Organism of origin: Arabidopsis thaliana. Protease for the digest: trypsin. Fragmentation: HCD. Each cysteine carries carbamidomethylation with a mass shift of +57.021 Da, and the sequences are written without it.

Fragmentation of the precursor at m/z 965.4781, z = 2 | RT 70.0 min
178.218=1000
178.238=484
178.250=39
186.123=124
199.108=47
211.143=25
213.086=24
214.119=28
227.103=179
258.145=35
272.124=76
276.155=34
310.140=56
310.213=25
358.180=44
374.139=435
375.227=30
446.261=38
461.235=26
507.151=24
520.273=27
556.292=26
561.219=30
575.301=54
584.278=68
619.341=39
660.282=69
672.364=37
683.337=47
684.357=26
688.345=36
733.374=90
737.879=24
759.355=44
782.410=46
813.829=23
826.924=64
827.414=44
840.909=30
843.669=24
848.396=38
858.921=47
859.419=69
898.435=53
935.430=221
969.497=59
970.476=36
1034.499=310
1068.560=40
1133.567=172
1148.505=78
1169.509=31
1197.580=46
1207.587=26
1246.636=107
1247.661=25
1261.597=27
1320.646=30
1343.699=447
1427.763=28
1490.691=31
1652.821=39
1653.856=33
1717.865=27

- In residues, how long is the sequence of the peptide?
  Residues: 18.

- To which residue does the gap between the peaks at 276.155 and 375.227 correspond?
  Measured gap 99.072 versus residue mass 99.068: a match to valine (V).

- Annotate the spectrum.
  y(13): 1343.699
PEM(ox) internal: 374.139
y(10): 1034.499
y(9): 935.430
y(11): 1133.567
a(2): 186.123
y(12): 1246.636
y(7): 733.374
AEA internal: 272.124
y(16)^2 13C: 859.419
PEM(ox)PL internal: 584.278
y(16)-64^2: 826.924
y(5): 575.301
y(16)^2: 858.921
b(11): 1197.580
M(ox)PL internal: 358.180
y(4): 446.261
y(8): 848.396
y(13)^2: 672.364
y(2)-18: 258.145
y(2): 276.155
y(3): 375.227
b(2): 214.119
PLV internal: 310.213

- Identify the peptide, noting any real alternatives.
  * NVPEM(ox)PLVVSDSAEAVEK (confidence 95%)

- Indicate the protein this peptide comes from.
  Large ribosomal subunit protein uL4y (RPL4D, P49691), residues 152 to 169 (other genes whose proteins hold it: 7).